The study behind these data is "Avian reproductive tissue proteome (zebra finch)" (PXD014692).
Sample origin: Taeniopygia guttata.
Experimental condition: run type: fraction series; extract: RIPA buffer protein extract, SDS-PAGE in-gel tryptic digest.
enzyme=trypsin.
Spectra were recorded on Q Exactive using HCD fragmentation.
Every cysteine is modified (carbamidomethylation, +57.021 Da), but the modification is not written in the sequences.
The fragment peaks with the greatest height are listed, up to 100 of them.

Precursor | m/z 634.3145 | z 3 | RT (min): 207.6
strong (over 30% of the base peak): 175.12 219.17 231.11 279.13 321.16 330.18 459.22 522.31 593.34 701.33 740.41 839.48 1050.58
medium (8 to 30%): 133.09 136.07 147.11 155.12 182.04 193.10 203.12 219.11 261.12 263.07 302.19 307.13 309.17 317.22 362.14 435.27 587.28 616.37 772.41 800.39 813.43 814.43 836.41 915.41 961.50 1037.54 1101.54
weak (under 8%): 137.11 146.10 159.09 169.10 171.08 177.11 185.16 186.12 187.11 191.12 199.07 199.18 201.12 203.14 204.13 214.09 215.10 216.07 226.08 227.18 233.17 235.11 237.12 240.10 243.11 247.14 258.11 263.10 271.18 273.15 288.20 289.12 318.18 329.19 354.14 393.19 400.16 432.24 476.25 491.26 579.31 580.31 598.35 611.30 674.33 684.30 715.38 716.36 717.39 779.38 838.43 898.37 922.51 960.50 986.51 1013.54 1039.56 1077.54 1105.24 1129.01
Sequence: [Delta:H(2)C(2)]-FGVEQNVDM[Oxidation]VFASFIR
Estimated probability: 0.90
Bond coverage: 14 of 15 | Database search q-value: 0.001 | Protein match: Pyruvate kinase (PKM, A0A674HRJ9) | Neutral mass: 1899.922 Da
Peak annotations: 146.10 is a1 | 175.12 is y1 | 187.11 is internal VD-CO | 191.12 is internal FA-CO | 203.12 is a2 | 215.10 is internal VD | 219.11 is internal FA | 231.11 is b2 | 235.11 is internal SF | 240.10 is internal EQ-H2O | 243.11 is internal QN | 247.14 is internal VF | 258.11 is internal EQ | 263.07 is internal DM[Oxidation] | 271.18 is y2-NH3 | 288.20 is y2 | 302.19 is a3 | 318.18 is internal VFA | 330.18 is b3 | 362.14 is internal VDM[Oxidation] | 435.27 is y3 | 459.22 is b4 | 522.31 is y4 | 587.28 is b5 | 593.34 is y5 | 684.30 is b6-NH3 | 701.33 is b6 | 740.41 is y6 | 800.39 is b7 | 839.48 is y7 | 915.41 is b8 | 922.51 is y8-CH4SO | 986.51 is y8 | 1037.54 is y9-CH4SO | 1101.54 is y9